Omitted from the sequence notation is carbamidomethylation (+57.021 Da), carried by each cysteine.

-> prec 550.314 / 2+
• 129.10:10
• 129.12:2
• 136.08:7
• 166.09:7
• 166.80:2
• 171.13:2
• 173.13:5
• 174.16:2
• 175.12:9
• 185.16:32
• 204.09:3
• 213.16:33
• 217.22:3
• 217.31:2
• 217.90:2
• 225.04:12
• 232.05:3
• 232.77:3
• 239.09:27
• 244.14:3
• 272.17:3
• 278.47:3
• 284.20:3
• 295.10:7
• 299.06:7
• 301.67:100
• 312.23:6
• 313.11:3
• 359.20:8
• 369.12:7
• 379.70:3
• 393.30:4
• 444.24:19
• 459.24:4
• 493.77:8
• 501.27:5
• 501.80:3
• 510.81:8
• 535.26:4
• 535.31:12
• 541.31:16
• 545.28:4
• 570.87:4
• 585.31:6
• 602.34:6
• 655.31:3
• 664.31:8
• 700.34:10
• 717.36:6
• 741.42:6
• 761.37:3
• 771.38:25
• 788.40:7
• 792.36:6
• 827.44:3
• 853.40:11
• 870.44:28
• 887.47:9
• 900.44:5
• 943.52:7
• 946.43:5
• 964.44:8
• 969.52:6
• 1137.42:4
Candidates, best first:
  IVVADSRSPR	secure, 99%
Calculated mass: 1098.6146 Da; Share of listed intensity explained: 59%; Protein match: Small ribosomal subunit protein bS16 (rpsP, Q88WJ5); Position in protein: 20-29; Stretches of unproven order: S6-R7
Interpreted peaks: 175.12 (y1), 185.16 (a2), 213.16 (b2), 244.14 (int. SR), 272.17 (y2), 301.67 (y5(2+)), 312.23 (b3), 359.20 (y3), 444.24 (y8(2+)), 493.77 (y9(2+)), 541.31 (p-H2O(2+)), 585.31 (y5-NH3), 602.34 (y5), 700.34 (y6-NH3), 717.36 (y6), 741.42 (b7), 771.38 (y7-NH3), 788.40 (y7), 870.44 (y8-NH3), 887.47 (y8), 969.52 (y9-NH3)

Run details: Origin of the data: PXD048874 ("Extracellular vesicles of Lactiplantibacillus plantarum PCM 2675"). EVs from cells on MRS agar by differential centrifugation; 20 µg protein in SDS Tris buffer, sonicated, TCA precipitated, Trypsin/Lys-C digested; nanoLC (UltiMate 3000) with Q Exactive HF, data-dependent MS/MS. Proteins were digested with trypsin. Instrument: Q Exactive HF.